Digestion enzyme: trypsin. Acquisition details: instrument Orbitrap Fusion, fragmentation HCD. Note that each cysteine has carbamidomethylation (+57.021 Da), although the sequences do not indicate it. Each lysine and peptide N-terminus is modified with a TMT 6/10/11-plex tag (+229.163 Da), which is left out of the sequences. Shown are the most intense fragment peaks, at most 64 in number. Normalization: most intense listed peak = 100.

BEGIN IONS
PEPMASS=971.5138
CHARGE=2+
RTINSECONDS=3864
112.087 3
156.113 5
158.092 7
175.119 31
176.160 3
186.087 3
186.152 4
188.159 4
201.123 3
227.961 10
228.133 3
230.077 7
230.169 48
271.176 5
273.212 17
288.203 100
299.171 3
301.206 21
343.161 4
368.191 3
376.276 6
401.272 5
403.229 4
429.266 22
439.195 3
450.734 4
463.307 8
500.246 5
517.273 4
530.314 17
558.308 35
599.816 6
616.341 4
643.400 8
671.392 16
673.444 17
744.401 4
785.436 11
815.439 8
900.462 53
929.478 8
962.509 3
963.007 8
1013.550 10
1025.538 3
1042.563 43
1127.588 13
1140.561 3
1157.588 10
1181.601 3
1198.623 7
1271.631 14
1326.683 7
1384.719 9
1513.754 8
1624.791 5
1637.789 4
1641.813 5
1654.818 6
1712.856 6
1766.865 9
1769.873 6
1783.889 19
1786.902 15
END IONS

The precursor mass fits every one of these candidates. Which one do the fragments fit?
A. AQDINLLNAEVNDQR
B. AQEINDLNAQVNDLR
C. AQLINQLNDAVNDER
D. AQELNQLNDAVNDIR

B
Matches (b and y ions) = 5 for A, 25 for B, 5 for C and 17 for D.

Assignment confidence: near certain
Assignments: {"Imm-R-NH3": 112.09, "y1-NH3": 158.09, "y1": 175.12, "int NA": 186.09, "int IN": 228.13, "int ND": 230.08, "whole tag": 230.17, "y2-NH3": 271.18, "a1": 273.21, "y2": 288.20, "int LNA": 299.17, "b1": 301.21, "int IND": 343.16, "a2": 401.27, "y3": 403.23, "b2": 429.27, "y4-NH3": 500.25, "y4": 517.27, "a3": 530.31, "b3": 558.31, "y5": 616.34, "a4": 643.40, "b4": 671.39, "y6": 744.40, "b5": 785.44, "y7": 815.44, "b6": 900.46, "y8": 929.48, "precursor-H2O(2+)": 962.51, "precursor-NH3(2+)": 963.01, "b7": 1013.55, "y9-NH3": 1025.54, "y9": 1042.56, "b8": 1127.59, "y10-NH3": 1140.56, "y10": 1157.59, "b9-NH3": 1181.60, "b9": 1198.62, "y11": 1271.63, "b10": 1326.68, "y12": 1384.72, "y13": 1513.75, "y14-NH3": 1624.79, "b13-NH3": 1637.79, "y14": 1641.81, "b13": 1654.82}